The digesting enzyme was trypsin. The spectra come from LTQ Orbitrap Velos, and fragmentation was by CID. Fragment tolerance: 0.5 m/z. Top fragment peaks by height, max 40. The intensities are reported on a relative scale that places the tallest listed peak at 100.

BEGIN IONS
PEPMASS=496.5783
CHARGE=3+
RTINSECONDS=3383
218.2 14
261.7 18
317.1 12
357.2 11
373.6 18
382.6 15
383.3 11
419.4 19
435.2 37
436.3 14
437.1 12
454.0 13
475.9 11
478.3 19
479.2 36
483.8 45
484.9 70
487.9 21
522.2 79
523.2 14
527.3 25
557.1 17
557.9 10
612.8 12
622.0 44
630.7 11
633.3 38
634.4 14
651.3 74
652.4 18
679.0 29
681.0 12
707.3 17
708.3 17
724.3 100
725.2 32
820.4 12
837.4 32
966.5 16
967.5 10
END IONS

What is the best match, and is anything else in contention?
INEYGFIESPYR (prob. 99%)

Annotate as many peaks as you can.
y3 at 435.2, y3++ at 218.2, y4 at 522.2, y4++ at 261.7, y5 at 651.3, y6++ at 382.6, y8++ at 484.9, y10++ at 630.7, b3 at 357.2, b6 at 724.3, b7 at 837.4, b7++ at 419.4, b8 at 966.5, b8++ at 483.8, b9++ at 527.3, y5-H2O at 633.3, y8-H2O++ at 475.9, b6-NH3 at 707.3, b7-NH3 at 820.4, y3 isotope at 436.3, y4 isotope at 523.2, y5-H2O isotope at 634.4, y5 isotope at 652.4, b6 isotope at 725.2, b8 isotope at 967.5

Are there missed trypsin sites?
No.